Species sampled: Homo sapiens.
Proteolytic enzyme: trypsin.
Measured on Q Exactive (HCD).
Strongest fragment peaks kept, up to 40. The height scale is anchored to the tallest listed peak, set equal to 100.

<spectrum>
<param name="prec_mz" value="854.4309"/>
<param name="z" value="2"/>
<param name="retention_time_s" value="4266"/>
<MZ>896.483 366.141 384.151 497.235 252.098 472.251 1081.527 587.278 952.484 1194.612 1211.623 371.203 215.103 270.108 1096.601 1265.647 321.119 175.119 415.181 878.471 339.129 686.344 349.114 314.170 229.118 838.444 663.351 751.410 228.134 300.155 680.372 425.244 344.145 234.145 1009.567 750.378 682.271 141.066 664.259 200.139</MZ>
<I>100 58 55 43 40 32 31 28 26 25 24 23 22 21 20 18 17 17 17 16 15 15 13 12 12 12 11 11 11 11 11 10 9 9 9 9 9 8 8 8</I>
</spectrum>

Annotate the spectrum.
y1 (175.12) | y6 (680.37) | y7 (751.41) | y8 (838.44) | y9 (952.48) | y10 (1081.53) | y11 (1194.61) | y12 (1265.65) | b2 (215.10) | b3 (314.17) | y6-NH3 (663.35) | internal VEA (300.16) | internal DVE (344.15) | internal DVEA (415.18)

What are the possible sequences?
* VDVEALENSAGATYIR: high, 99%

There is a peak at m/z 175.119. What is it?
The signal at m/z 175.119 corresponds to y1, namely the last residue (R), charge 1+.

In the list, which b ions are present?
b2 and b3.